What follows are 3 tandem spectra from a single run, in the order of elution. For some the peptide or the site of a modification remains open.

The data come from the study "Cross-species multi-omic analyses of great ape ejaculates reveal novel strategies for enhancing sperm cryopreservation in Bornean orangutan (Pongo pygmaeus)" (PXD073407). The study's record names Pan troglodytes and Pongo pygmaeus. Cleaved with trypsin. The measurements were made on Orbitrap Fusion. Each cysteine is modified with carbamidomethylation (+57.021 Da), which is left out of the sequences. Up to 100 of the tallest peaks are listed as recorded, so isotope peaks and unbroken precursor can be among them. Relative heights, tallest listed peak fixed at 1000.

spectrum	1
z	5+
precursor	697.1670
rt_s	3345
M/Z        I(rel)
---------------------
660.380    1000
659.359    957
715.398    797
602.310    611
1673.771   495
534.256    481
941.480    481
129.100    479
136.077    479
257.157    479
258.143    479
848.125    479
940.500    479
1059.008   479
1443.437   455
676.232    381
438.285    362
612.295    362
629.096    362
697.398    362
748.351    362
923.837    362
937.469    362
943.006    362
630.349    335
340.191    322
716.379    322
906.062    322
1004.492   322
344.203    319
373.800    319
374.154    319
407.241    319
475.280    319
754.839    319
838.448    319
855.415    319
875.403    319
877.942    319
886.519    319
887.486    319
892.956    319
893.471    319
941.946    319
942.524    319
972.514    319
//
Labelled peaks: 475.28 y4, 659.36 y6 +PS, 892.96 y16^2+, 941.48 y17^2+ +P, 848.13 y23^3+, 129.10 b2^2+ +KK, 602.31 b5 +TDE, 715.40 b6 +L, 940.50 b8 +PQ, 258.14 y2-NH3
Best hit: KKTDELPQLVTLPHPNLHGPEILDVPSTVQK and a calcium ion in place of two protons (+37.947 Da), position not fixed by the fragments (prob. 0.40); or something else (prob. 0.60)
Measured neutral mass: 3480.799 Da

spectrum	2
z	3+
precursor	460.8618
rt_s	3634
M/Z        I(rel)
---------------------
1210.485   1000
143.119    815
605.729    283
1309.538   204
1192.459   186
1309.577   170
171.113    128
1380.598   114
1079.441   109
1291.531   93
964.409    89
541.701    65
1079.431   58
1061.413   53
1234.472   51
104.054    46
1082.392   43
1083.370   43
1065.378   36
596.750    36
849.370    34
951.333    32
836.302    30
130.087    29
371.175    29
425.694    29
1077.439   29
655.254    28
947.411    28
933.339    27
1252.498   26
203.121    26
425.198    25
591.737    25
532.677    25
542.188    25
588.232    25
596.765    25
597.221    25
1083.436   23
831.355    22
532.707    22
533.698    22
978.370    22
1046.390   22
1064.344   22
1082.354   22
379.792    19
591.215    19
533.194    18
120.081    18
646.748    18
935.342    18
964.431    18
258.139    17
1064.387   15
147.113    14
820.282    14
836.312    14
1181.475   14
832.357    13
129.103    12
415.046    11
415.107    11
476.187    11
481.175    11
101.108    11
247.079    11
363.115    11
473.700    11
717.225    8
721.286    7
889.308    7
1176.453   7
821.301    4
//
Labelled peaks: 147.11 y1 +K, 849.37 y7, 425.20 y7^2+, 964.41 y8 +D, 1079.43 y9 +D, 1210.49 y10 +M, 605.73 y10^2+, 1309.54 y11 +V, 171.11 b2 +AV, 1234.47 b11, 129.10 y1-H2O, 130.09 y1-NH3, 831.36 y7-H2O, 473.70 y8-H2O^2+, 1061.41 y9-H2O, 1192.46 y10-H2O, 597.22 y10-NH3^2+, 1291.53 y11-H2O, 143.12 a2, 101.11 immonium K, 104.05 immonium M, 120.08 immonium F, 832.36 y7-H2O iso1
Best hit: AVMDDFAAFVEK with a calcium ion in place of two protons (+37.947 Da); the site is not settled (prob. 0.90)
Measured neutral mass: 1379.564 Da

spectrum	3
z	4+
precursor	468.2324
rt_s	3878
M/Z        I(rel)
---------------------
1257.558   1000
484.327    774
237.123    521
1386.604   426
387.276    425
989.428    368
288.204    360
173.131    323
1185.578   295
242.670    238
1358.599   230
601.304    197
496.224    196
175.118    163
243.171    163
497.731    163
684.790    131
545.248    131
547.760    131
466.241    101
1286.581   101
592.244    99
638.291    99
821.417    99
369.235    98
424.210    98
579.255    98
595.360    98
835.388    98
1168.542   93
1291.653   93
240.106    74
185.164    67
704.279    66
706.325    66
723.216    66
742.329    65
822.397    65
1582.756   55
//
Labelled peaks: 175.12 y1 +R, 288.20 y2 +I, 387.28 y3 +V, 484.33 y4 +P, 242.67 y4^2+, 497.73 y8^2+, 1291.65 y11 +LAI, 1257.56 b11, 1386.60 b12 +E, 1582.76 b14 +PV, 595.36 y5-H2O, 237.12 a2, 243.17 y4^2+ iso1
Best hit: TYINSLAILDDEPVIR plus a calcium ion in place of two protons (+37.947 Da), site not determined (prob. 0.40); or something else (prob. 0.60)
Measured neutral mass: 1868.900 Da